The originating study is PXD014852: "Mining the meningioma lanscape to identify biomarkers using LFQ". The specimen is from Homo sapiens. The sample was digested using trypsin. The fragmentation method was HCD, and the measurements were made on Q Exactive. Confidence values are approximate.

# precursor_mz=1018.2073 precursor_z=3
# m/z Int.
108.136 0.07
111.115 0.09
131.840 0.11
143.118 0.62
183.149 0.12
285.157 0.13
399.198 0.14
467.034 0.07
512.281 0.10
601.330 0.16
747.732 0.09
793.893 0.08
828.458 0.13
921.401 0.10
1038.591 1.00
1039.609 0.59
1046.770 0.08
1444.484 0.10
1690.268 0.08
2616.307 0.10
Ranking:
1. (cam)-LNNLTFLYLDHNALESVPLNLPESLR 35%
2. something unlisted 65%
Observed mass: 3051.600 Da
Marked peaks: {"y5+": 601.33, "y7+": 828.46, "y9+": 1038.59, "b2+": 285.16, "b3+": 399.20, "b4+": 512.28, "b13++": 793.89, "a1+": 143.12}